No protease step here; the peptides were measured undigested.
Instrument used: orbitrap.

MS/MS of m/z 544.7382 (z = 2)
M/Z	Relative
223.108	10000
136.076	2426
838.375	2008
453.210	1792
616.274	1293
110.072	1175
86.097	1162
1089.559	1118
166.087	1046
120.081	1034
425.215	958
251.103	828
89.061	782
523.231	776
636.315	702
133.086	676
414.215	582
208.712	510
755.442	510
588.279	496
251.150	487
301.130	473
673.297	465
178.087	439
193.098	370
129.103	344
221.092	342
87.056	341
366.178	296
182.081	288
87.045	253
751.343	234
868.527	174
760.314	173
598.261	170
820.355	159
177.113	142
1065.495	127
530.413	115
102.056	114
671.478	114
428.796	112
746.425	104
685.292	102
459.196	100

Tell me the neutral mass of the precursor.
Evaluating 2 × (m/z − 1.00728) gives 1087.462 Da.

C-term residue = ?
Phenylalanine (F)

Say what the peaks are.
ion	m/z
y1	166.087
y2	223.108
y4	523.231
y5	636.315
y6	751.343
y7	838.375
b2	251.103
b6-H2O	685.292
YG-CO internal	193.098
YG internal	221.092
LH internal	251.150
HY internal	301.130
DLH internal	366.178
LHY internal	414.215
SDLH internal	453.210
immonium L/I	86.097
immonium H	110.072
immonium F	120.081
immonium Y	136.076

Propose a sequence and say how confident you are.
SYSDLHYGF
Reliability: firm

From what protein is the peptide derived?
Calpain-13 (CAPN13, Q6MZZ7), residues 179 to 187.

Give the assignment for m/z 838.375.
The peak at m/z 838.375 is y7: the last 7 residues (SDLHYGF), charge 1+.

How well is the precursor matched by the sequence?
+0.7 ppm, based on a calculated m/z of 544.7378.

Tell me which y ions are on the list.
y1, y2, y4, y5, y6 and y7.